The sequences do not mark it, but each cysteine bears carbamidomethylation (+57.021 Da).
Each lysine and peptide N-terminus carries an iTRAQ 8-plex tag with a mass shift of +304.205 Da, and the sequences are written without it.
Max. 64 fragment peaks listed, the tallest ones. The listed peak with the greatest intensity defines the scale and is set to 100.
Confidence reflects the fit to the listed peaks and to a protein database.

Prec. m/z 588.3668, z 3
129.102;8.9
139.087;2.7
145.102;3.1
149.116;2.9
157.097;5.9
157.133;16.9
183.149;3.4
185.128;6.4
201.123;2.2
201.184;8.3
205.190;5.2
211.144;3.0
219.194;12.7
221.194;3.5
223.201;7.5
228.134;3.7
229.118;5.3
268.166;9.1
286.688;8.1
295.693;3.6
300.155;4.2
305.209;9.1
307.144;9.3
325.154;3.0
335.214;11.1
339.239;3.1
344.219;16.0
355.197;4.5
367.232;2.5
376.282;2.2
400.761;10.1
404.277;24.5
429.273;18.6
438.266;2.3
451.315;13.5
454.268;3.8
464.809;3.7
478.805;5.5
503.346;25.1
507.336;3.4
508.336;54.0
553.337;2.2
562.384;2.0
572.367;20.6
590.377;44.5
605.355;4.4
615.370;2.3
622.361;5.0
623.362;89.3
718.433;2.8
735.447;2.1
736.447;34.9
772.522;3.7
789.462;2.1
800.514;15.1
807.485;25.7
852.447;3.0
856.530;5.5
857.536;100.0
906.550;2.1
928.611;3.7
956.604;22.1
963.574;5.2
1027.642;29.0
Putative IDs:
- VVSPLGVAIDGK - 99%
Chemical formula: C66[13C]14H139N19[15N]2O22
Protein: ATP synthase subunit alpha, chloroplastic (atpA, A0T0F1)
Protein's organism: Phaeodactylum tricornutum
Neutral mass: 1762.079 Da
Peaks accounted for:
129.102;8.9 (internal GV-CO)
139.087;2.7 (?)
145.102;3.1 (?)
149.116;2.9 (?)
157.097;5.9 (internal GV)
157.133;16.9 (internal AI-CO)
183.149;3.4 (internal PL-CO)
185.128;6.4 (internal AI)
201.123;2.2 (internal ID-CO)
201.184;8.3 (?)
205.190;5.2 (?)
211.144;3.0 (internal PL)
219.194;12.7 (?)
221.194;3.5 (?)
223.201;7.5 (?)
228.134;3.7 (internal GVA)
229.118;5.3 (internal ID)
268.166;9.1 (internal PLG)
286.688;8.1 (?)
295.693;3.6 (?)
300.155;4.2 (internal AID)
305.209;9.1 (intact tag)
307.144;9.3 (?)
325.154;3.0 (?)
335.214;11.1 (?)
339.239;3.1 (?)
344.219;16.0 (?)
355.197;4.5 (internal SPLG)
367.232;2.5 (internal PLGV)
376.282;2.2 (a1)
400.761;10.1 (?)
404.277;24.5 (b1)
429.273;18.6 (?)
438.266;2.3 (internal PLGVA)
451.315;13.5 (y1)
454.268;3.8 (?)
464.809;3.7 (?)
478.805;5.5 (?)
503.346;25.1 (b2)
507.336;3.4 (?)
508.336;54.0 (y2)
553.337;2.2 (?)
562.384;2.0 (a3)
572.367;20.6 (b3-H2O)
590.377;44.5 (b3)
605.355;4.4 (y3-H2O)
615.370;2.3 (?)
622.361;5.0 (y10-NH3++)
623.362;89.3 (y3)
718.433;2.8 (y4-H2O)
735.447;2.1 (?)
736.447;34.9 (y4)
772.522;3.7 (a5)
789.462;2.1 (?)
800.514;15.1 (b5)
807.485;25.7 (y5)
852.447;3.0 (?)
856.530;5.5 (?)
857.536;100.0 (b6)
906.550;2.1 (y6)
928.611;3.7 (a7)
956.604;22.1 (b7)
963.574;5.2 (y7)
1027.642;29.0 (b8)

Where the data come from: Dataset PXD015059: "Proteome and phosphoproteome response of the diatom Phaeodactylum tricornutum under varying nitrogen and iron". Derived from Phaeodactylum tricornutum. The sample: material: cells. Digested with trypsin. Instrument of acquisition: LTQ Orbitrap Velos.